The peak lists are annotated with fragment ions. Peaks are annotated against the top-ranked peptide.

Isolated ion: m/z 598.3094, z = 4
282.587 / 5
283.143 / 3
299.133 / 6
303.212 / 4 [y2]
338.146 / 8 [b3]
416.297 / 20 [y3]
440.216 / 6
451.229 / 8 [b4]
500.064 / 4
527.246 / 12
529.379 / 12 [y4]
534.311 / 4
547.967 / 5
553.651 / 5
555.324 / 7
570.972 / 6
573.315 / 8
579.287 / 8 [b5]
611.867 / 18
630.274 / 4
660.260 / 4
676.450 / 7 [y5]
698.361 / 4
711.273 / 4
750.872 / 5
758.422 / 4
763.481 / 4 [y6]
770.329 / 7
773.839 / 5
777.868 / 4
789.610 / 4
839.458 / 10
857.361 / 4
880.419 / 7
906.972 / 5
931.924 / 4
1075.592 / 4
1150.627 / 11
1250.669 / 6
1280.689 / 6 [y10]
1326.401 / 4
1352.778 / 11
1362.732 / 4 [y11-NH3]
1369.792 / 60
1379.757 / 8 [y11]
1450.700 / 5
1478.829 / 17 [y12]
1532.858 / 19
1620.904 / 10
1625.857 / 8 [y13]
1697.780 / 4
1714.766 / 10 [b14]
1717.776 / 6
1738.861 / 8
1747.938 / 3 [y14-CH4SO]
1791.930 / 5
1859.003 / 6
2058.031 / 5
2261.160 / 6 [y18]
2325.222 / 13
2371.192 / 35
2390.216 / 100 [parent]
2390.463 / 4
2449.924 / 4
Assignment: [Acetyl]-SAHLQWM[Oxidation]VVRNC[Carbamidomethyl]SSFLIKR
Confidence: 99%
PTMs: acetylation on the N-terminus, oxidation on M7 and carbamidomethylation on C12 | Molecular formula: C105H168N32O28S2 | Calculated mass: 2389.2147 Da | Precursor error: -2.6 ppm | Explained intensity: 38% | Backbone bonds with an ion: 13 of 18 | Taxon: Mus musculus

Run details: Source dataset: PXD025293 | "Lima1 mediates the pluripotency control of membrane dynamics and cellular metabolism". The sample material stems from Mus musculus. The protease used was trypsin. These spectra were measured on timsTOF Pro. Note that fragments of known charge are reported as if singly charged.